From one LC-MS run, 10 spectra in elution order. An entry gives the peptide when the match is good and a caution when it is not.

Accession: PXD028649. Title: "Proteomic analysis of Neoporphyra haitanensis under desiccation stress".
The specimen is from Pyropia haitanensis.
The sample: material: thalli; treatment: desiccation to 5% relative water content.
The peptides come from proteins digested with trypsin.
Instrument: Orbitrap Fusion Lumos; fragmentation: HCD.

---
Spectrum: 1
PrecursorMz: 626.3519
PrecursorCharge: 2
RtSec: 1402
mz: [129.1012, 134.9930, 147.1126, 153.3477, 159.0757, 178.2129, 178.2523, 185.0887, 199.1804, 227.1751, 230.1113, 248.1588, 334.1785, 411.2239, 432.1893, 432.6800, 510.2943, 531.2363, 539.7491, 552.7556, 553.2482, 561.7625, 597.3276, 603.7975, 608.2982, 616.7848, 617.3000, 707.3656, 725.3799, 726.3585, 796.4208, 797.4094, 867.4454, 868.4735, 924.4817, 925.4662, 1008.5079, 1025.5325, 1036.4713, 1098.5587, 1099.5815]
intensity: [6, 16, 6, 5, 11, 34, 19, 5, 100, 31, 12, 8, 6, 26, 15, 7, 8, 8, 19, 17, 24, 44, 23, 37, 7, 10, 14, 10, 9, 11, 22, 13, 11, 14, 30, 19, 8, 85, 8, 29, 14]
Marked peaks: {"129.1012": "y1-H2O", "147.1126": "y1", "159.0757": "internal-TG", "199.1804": "a2", "227.1751": "b2", "230.1113": "internal-TGA", "248.1588": "y2", "411.2239": "y3", "510.2943": "y4", "597.3276": "y5", "707.3656": "y6-H2O", "725.3799": "y6", "796.4208": "y7", "867.4454": "y8", "924.4817": "y9", "1008.5079": "y10-NH3", "1025.5325": "y10"}
Possible peptides:
1) LITGAAQSVYTK (prob. 99%)

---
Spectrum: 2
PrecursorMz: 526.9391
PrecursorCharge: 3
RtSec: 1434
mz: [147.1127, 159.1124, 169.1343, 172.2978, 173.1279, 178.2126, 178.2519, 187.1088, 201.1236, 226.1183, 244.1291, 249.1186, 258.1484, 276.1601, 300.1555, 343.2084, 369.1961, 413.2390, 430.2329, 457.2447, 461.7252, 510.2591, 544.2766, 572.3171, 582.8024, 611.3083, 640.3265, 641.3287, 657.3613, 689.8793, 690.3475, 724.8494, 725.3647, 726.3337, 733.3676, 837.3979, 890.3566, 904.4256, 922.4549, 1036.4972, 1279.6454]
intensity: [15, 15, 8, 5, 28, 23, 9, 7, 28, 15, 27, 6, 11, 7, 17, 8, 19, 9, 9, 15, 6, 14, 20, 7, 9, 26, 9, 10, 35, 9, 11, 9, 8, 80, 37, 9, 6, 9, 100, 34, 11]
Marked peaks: {"147.1127": "y1", "159.1124": "internal-SV-CO", "173.1279": "a2", "187.1088": "internal-SV", "201.1236": "b2", "244.1291": "internal-DK", "258.1484": "y2-H2O", "276.1601": "y2", "369.1961": "b7-NH3^2", "430.2329": "internal-SVDK", "457.2447": "internal-VDKN", "461.7252": "y8^2", "510.2591": "y4", "582.8024": "y10^2", "611.3083": "y5", "640.3265": "b6-NH3", "657.3613": "b6", "724.8494": "y13-NH3^2", "726.3337": "y6", "733.3676": "y13^2", "922.4549": "y8", "1036.4972": "y9"}
Possible peptides:
1) ISVDKNPVDTSFEK (prob. 99%)

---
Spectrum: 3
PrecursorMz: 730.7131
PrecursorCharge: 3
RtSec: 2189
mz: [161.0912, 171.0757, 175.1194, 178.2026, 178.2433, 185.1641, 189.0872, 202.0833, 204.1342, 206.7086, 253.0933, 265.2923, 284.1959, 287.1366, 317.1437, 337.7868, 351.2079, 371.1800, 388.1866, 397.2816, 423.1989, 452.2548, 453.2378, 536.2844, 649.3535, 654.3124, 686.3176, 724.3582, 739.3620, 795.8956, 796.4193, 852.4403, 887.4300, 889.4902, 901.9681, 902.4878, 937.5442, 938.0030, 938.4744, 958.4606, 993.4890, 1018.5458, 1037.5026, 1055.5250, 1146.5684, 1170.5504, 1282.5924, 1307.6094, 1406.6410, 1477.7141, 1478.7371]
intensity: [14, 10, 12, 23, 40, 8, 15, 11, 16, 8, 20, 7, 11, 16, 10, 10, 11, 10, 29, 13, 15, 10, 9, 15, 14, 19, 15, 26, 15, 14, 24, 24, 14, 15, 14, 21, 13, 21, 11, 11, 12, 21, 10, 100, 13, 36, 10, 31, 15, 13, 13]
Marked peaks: {"161.0912": "a2", "171.0757": "b2-H2O", "189.0872": "b2", "202.0833": "internal-SGG", "204.1342": "y2", "253.0933": "internal-HD", "284.1959": "internal-AVI", "287.1366": "internal-SQA", "317.1437": "b3", "351.2079": "y3", "388.1866": "b4", "397.2816": "internal-AVII", "423.1989": "internal-AVHD", "452.2548": "y4", "654.3124": "y13^2", "724.3582": "y8", "739.3620": "y15^2", "795.8956": "y16^2", "852.4403": "y17^2", "887.4300": "y9", "901.9681": "y18^2", "958.4606": "y10", "1037.5026": "y11-H2O", "1055.5250": "y11", "1170.5504": "y12", "1307.6094": "y13", "1477.7141": "y15"}
Possible peptides:
1) TSQAVIIAVHDPAYSGGATFGK (prob. 99%)

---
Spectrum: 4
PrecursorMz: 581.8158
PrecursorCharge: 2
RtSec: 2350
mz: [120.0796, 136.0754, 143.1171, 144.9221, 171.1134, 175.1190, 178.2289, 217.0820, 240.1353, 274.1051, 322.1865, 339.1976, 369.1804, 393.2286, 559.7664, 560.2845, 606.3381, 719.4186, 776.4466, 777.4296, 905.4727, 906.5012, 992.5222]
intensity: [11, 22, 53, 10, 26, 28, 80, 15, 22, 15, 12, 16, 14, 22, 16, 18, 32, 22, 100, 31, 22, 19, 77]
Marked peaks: {"120.0796": "immonium F", "143.1171": "a2", "171.1134": "b2", "175.1190": "y1", "217.0820": "internal-SE", "240.1353": "b3-H2O", "274.1051": "internal-SEG", "322.1865": "y2", "369.1804": "b4-H2O", "393.2286": "y3", "606.3381": "y5", "719.4186": "y6", "776.4466": "y7", "905.4727": "y8", "992.5222": "y9"}
Possible peptides:
1) GLSEGLNVAFR (prob. 50%)
2) GISEGLNVAFR (prob. 45%)
These differ only by I and L, which have the same mass.

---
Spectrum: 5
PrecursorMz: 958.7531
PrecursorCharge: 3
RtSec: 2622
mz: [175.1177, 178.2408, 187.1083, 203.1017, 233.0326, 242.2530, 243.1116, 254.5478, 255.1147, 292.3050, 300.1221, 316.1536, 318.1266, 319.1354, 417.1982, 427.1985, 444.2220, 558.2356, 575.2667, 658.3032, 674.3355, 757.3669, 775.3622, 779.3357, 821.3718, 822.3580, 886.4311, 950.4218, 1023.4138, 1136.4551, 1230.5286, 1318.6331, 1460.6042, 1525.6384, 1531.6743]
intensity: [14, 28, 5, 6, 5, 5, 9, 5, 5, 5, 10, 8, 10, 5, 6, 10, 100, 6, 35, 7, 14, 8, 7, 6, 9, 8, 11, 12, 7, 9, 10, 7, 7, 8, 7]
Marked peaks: {"175.1177": "y1", "203.1017": "b2", "300.1221": "b3-H2O", "318.1266": "b3", "417.1982": "b4", "427.1985": "y4-NH3", "444.2220": "y4", "558.2356": "y5-NH3", "575.2667": "b6", "658.3032": "b7-H2O", "674.3355": "y6", "757.3669": "y7-CH4SO", "821.3718": "y7", "886.4311": "b9-NH3", "950.4218": "y8", "1136.4551": "y10", "1460.6042": "y14-CH4SO"}
Possible peptides:
1) TTDVTGTINQFTADDGTDAEM(ox)VMPGDR (prob. 90%)

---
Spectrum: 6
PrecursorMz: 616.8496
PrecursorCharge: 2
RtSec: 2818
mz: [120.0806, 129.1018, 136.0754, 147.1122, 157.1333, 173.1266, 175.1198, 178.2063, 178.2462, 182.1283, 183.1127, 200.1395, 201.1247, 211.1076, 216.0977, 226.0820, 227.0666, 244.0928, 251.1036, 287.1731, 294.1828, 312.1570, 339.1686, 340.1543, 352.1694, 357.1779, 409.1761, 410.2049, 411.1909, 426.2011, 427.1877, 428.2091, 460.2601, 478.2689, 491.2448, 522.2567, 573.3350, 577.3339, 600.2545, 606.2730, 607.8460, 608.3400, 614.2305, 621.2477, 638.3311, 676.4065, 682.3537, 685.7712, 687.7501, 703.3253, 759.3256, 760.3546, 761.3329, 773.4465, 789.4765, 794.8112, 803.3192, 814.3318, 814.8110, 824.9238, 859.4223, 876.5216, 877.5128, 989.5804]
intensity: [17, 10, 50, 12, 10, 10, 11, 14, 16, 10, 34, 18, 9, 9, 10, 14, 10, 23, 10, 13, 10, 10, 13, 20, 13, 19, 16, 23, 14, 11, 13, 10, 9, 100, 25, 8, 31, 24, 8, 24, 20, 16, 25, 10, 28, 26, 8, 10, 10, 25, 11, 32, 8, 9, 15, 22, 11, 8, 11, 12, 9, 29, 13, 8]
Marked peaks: {"120.0806": "immonium F", "129.1018": "y1-H2O", "147.1122": "y1", "216.0977": "a2", "226.0820": "b2-H2O", "227.0666": "b2-NH3", "244.0928": "b2", "294.1828": "y2", "339.1686": "b3-H2O", "340.1543": "b3-NH3", "357.1779": "b3", "426.2011": "b4-H2O", "427.1877": "b4-NH3", "460.2601": "y4-H2O", "478.2689": "y4", "577.3339": "y5", "607.8460": "parent-H2O^2", "608.3400": "parent-NH3^2", "676.4065": "y6", "789.4765": "y7", "876.5216": "y8"}
Possible peptides:
1) QDISIVVPSFK (prob. 99%)

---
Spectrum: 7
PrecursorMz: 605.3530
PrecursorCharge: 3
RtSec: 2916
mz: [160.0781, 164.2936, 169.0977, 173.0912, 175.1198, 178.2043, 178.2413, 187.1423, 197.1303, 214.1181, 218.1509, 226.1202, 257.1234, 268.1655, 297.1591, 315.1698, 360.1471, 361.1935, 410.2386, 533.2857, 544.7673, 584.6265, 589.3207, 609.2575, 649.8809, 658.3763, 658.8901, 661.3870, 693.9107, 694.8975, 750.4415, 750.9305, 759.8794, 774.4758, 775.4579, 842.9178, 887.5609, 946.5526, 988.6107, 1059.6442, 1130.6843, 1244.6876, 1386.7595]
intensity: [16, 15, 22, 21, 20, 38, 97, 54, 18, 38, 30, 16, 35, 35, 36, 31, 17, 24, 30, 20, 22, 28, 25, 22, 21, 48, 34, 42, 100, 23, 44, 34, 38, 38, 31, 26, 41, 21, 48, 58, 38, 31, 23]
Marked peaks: {"173.0912": "internal-AT", "214.1181": "b3", "218.1509": "y2", "257.1234": "internal-AAN", "297.1591": "b4-H2O", "315.1698": "b4", "410.2386": "b5-H2O", "533.2857": "y5", "649.8809": "y13-NH3^2", "658.3763": "y13^2", "661.3870": "y6", "693.9107": "y14^2", "750.4415": "y15^2", "774.4758": "y7", "887.5609": "y8", "988.6107": "y9", "1059.6442": "y10", "1130.6843": "y11"}
Possible peptides:
1) AAATIAANAATIIKESVAK (prob. 99%)

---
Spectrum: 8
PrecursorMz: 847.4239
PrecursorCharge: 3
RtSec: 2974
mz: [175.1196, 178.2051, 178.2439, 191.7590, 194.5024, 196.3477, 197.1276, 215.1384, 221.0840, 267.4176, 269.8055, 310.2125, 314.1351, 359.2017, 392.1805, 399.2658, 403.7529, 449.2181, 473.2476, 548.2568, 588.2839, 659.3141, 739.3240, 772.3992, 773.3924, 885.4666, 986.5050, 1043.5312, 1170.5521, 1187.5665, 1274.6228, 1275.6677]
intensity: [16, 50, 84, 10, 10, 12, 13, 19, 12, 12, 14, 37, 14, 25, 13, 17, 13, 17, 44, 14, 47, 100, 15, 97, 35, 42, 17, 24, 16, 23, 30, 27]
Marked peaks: {"175.1196": "y1", "197.1276": "b2-H2O", "215.1384": "b2", "310.2125": "b3-H2O", "314.1351": "internal-PDT", "359.2017": "y3", "392.1805": "internal-VYE", "399.2658": "b4", "473.2476": "y4", "588.2839": "y5", "659.3141": "y6", "772.3992": "y7", "885.4666": "y8", "1043.5312": "y10", "1170.5521": "y12-NH3", "1274.6228": "y13"}
Possible peptides:
1) LTLAPDTYVYESGSGTLLADNPSR (prob. 90%)

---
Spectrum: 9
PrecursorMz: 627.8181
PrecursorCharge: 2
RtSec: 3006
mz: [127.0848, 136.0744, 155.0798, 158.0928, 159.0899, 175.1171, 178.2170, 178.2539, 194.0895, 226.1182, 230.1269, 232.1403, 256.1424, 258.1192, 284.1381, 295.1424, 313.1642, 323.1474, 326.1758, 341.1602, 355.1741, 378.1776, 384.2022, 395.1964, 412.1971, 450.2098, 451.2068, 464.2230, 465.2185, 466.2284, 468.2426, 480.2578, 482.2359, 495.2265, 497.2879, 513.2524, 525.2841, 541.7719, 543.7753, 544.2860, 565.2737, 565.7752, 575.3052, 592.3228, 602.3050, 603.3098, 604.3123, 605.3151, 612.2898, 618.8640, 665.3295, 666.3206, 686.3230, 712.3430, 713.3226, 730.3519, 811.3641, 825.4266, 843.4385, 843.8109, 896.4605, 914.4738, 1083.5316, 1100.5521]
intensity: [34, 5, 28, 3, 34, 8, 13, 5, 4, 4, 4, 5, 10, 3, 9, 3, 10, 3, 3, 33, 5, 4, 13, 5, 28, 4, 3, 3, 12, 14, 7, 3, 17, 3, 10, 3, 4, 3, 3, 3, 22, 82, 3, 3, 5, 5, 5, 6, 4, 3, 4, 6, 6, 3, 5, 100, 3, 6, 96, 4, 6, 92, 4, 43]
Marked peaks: {"127.0848": "a2", "136.0744": "immonium Y", "155.0798": "b2", "158.0928": "y1-NH3", "159.0899": "immonium W", "175.1171": "y1", "232.1403": "y2", "256.1424": "internal-PW-CO", "284.1381": "internal-PW", "313.1642": "a3", "323.1474": "b3-H2O", "341.1602": "b3", "355.1741": "internal-PWA", "378.1776": "y3-NH3", "384.2022": "a4", "412.1971": "b4", "464.2230": "y4-H2O", "482.2359": "y4", "497.2879": "a5", "525.2841": "b5", "541.7719": "y9-H2O^2", "712.3430": "y6-H2O", "713.3226": "y6-NH3", "730.3519": "y6", "825.4266": "y7-H2O", "843.4385": "y7", "896.4605": "y8-H2O", "914.4738": "y8", "1083.5316": "y9-NH3", "1100.5521": "y9"}
Possible peptides:
1) GPWALTFSYGR (prob. 99%)

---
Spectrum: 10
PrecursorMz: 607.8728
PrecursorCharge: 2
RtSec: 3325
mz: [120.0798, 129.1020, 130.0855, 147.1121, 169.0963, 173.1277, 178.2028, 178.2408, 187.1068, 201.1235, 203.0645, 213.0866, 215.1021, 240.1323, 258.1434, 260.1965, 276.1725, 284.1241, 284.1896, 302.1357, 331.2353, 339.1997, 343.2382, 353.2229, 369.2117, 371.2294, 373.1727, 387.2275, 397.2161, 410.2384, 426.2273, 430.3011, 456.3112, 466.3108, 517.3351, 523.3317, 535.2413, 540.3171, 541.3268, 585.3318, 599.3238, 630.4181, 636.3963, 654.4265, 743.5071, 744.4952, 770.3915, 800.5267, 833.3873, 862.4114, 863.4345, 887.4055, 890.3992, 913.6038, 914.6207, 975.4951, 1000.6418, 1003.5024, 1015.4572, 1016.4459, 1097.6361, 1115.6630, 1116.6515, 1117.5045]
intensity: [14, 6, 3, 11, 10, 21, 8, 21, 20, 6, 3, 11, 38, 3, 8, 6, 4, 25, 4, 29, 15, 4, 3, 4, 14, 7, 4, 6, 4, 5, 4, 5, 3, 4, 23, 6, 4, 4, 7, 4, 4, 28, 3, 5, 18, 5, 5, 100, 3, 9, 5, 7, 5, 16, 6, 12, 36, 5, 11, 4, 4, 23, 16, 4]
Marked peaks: {"129.1020": "y1-H2O", "130.0855": "y1-NH3", "147.1121": "y1", "173.1277": "internal-SL-CO", "187.1068": "a2", "201.1235": "internal-SL", "203.0645": "internal-DS", "215.1021": "b2", "240.1323": "internal-SLG-H2O", "258.1434": "internal-SLG", "260.1965": "y2", "284.1241": "b3-H2O", "302.1357": "b3", "331.2353": "y3", "371.2294": "internal-SLGL", "373.1727": "internal-DSLG", "397.2161": "b4-H2O", "430.3011": "y4", "517.3351": "y5", "585.3318": "b6", "630.4181": "y6", "743.5071": "y7", "800.5267": "y8", "913.6038": "y9", "1000.6418": "y10", "1097.6361": "y11-H2O", "1115.6630": "y11"}
Possible peptides:
1) VDSLGLLSVALK (prob. 99%)